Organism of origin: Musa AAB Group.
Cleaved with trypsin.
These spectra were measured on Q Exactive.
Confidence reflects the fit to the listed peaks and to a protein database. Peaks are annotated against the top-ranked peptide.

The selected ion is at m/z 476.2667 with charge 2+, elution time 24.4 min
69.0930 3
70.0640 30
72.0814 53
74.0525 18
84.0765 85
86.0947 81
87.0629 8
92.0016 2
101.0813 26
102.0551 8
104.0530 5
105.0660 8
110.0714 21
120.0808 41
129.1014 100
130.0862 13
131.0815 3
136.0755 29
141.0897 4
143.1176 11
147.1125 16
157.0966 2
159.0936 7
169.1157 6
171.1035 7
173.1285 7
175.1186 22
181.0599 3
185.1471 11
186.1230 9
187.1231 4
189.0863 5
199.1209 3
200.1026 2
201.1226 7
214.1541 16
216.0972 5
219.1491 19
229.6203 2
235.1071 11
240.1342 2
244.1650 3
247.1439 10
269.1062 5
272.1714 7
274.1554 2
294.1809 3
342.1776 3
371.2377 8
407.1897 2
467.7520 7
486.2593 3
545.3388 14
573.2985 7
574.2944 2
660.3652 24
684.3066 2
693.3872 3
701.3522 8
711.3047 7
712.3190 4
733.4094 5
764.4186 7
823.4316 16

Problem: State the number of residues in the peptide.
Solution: Length: 7 residues.

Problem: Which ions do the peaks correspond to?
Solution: 175.12 is y1; 545.34 is y4; 660.37 is y5; 823.43 is y6; 407.19 is b3; 274.16 is b2-H2O; 467.75 is prec-NH3++; 86.09 is L/I immonium; 102.06 is E immonium; 136.08 is Y immonium

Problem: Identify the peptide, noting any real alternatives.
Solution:
1. KYDELKR: fairly high

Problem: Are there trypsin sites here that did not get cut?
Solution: Number missed: 2, directly after K1 and K6.

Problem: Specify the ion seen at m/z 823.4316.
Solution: The ion y6 gives the peak at m/z 823.4316; it corresponds to the last 6 residues (YDELKR), charge 1+.